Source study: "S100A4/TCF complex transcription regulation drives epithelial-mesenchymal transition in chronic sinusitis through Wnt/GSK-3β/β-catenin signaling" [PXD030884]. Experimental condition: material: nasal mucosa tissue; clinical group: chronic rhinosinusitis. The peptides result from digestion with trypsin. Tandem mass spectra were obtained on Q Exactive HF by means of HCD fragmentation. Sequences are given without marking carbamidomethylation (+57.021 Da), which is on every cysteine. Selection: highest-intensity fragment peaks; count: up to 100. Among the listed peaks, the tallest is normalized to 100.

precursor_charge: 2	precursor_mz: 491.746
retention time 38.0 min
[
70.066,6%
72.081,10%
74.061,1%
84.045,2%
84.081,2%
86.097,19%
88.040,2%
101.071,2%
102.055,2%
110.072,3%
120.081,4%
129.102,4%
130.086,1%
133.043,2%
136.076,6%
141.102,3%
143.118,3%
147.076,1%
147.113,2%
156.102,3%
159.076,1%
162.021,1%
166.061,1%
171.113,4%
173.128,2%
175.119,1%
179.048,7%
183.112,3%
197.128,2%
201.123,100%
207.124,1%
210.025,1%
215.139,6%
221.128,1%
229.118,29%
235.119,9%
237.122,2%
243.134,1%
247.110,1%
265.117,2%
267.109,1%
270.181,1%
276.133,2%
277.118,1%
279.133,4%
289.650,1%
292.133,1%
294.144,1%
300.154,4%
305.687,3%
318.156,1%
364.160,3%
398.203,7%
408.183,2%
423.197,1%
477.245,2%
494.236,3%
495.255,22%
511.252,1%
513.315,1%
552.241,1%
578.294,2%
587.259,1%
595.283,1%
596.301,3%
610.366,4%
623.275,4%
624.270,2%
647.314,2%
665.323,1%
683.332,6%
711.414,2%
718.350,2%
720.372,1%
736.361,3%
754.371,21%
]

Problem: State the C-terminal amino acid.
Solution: Leucine or isoleucine, symbol L/I.

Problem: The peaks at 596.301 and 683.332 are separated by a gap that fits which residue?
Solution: It works out to 87.031, which fits serine (S) (residue mass 87.032).

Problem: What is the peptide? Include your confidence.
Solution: DIASTPHEL
P(correct): 99%

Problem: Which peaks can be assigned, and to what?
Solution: 70.066 = imm(P); 74.061 = imm(T); 84.045 = imm(E-H2O); 86.097 = imm(L/I); 88.040 = a(1); 102.055 = imm(E); 110.072 = imm(H); 159.076 = int(AS); 201.123 = a(2); 207.124 = int(PH-CO); 229.118 = b(2); 235.119 = int(PH); 243.134 = y(2)-H2O; 267.109 = int(HE); 289.650 = y(5)-H2O 2+; 300.154 = b(3); 364.160 = int(PHE); 398.203 = y(3); 423.197 = int(STPH); 477.245 = y(4)-H2O; 495.255 = y(4); 578.294 = y(5)-H2O; 596.301 = y(5); 665.323 = y(6)-H2O; 683.332 = y(6); 736.361 = y(7)-H2O; 754.371 = y(7)

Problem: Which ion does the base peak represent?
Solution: m/z 201.123, ion a(2), the first 2 residues (DI), charge 1+, minus CO.